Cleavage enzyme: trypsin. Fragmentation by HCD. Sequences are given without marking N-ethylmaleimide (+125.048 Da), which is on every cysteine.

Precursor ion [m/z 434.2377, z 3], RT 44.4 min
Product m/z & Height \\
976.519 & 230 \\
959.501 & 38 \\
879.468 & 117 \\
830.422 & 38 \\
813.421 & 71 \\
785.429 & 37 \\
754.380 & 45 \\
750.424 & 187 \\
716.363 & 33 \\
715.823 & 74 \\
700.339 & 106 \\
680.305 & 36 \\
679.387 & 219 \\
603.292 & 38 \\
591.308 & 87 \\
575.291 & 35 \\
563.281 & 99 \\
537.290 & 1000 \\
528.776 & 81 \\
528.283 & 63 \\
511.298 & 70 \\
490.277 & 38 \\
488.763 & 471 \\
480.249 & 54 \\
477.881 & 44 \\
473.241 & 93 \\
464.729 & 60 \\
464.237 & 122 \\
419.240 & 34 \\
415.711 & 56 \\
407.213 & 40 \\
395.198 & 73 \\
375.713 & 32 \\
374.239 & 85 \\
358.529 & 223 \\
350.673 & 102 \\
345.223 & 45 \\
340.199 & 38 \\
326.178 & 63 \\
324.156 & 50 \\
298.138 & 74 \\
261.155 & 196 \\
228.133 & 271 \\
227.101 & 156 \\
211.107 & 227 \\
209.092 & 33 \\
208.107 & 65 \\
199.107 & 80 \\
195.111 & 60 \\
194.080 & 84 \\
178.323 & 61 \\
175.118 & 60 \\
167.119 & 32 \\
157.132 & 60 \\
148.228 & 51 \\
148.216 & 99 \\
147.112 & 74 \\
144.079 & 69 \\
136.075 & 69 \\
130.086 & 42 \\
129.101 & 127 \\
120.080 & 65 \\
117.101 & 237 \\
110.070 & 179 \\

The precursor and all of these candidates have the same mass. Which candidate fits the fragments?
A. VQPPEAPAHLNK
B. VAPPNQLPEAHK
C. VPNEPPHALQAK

Result: A, VQPPEAPAHLNK. Matches (b and y ions) = 14 for A, 1 for B and 1 for C.

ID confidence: almost certain
Annotated peaks:
Imm-H	110.070
y1-H2O	129.101
y1-NH3	130.086
y1	147.112
int(PP-CO)	167.119
int(PP)	195.111
int(PE-CO)	199.107
int(PE-H2O)	209.092
b2-NH3	211.107
int(PE)	227.101
b2	228.133
y2	261.155
int(PEA)	298.138
int(PPE)	324.156
y9(3+)	326.178
y6(2+)	340.199
y10(3+)	358.529
y3	374.239
y7(2+)	375.713
int(PAHL)	419.240
b9(2+)	464.237
y9-NH3(2+)	480.249
y9(2+)	488.763
y4	511.298
y10-H2O(2+)	528.283
y10-NH3(2+)	528.776
y10(2+)	537.290
int(PPEAPA)	563.281
int(PEAPAH)	603.292
y6	679.387
y7	750.424
y8	879.468
y9-NH3	959.501
y9	976.519